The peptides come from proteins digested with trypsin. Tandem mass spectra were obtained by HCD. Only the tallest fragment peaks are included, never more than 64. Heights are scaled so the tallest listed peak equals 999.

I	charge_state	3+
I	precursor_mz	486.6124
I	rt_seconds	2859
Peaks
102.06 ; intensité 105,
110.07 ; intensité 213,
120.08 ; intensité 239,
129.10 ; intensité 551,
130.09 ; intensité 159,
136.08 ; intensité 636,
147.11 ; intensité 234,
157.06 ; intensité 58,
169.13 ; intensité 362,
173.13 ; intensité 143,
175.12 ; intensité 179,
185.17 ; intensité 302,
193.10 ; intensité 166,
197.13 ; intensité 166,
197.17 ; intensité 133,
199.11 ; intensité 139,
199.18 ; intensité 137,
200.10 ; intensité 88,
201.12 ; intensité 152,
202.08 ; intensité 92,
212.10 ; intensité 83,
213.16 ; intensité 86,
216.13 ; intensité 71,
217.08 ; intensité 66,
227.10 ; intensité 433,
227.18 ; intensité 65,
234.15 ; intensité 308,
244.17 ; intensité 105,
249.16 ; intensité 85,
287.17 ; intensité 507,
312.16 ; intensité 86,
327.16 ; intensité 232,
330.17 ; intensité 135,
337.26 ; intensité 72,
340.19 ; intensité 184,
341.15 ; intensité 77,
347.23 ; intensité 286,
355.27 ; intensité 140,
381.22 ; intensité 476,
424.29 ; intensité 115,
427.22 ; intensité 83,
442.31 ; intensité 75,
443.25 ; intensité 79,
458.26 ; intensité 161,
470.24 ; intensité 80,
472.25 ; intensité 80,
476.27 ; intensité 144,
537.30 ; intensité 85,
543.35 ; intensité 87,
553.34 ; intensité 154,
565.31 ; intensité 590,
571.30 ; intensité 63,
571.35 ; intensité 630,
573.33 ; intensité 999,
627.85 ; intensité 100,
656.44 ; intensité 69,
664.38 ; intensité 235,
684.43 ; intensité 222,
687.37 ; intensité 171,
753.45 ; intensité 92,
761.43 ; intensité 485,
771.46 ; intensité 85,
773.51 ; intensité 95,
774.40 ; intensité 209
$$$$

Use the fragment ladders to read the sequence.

From precursor m/z 486.6124 and charge 3+, the neutral mass comes to 1456.815 Da.

Reading from the C-terminal end, the y series starts at water plus a proton (19.018):
y1 147.11: +128.09 = K
y2 234.15: +87.04 = S
y3 347.23: +113.08 = L/I
y4 476.27: +129.04 = E
y5 573.33: +97.06 = P
y6 687.37: +114.04 = N
y7 774.40: +87.03 = S
Beyond the last y ion, up to the whole peptide (MH+): 683.42 = a gap of unknown composition

The b series is read from the N-terminus and starts from a proton (1.007):
b(n) 355.27: +354.26 = a gap of unknown composition
b(n) 442.31: +87.04 = S
b(n) 571.35: +129.04 = E
b(n) 684.43: +113.08 = L/I
b(n) 771.46: +87.03 = S

These singly charged ions give only part of the sequence: {354.26}SELSNPELSK. L stands for leucine or isoleucine, which have the same mass.

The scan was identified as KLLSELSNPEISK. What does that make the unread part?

KLL weighs 354.263, for the gap of 354.26.
The whole peptide comes to 1456.814 Da, against 1456.815 measured.

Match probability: 99%
Marked peaks: 147.11: y(1) +K | 234.15: y(2) +S | 347.23: y(3) +I | 476.27: y(4) +E | 573.33: y(5) +P | 287.17: y(5) 2+ | 687.37: y(6) +N | 774.40: y(7) +S | 355.27: b(3) +KLL | 442.31: b(4) +S | 571.35: b(5) +E | 684.43: b(6) +L | 771.46: b(7) +S | 129.10: y(1)-H2O | 130.09: y(1)-NH3 | 216.13: y(2)-H2O | 458.26: y(4)-H2O | 337.26: b(3)-H2O | 169.13: b(3)-H2O 2+ | 424.29: b(4)-H2O | 553.34: b(5)-H2O | 753.45: b(7)-H2O | 543.35: a(5) | 656.44: a(6) | 173.13: internal-LS-CO | 199.11: internal-PE-CO | 199.18: internal-LL-CO | 201.12: internal-LS | 202.08: internal-SN | 212.10: internal-NP | 217.08: internal-SE | 227.10: internal-PE | 227.18: internal-LL | 312.16: internal-LSE-H2O | 330.17: internal-LSE | 340.19: internal-PEI | 341.15: internal-NPE | 427.22: internal-PEIS | 443.25: internal-LLSE | 102.06: E immonium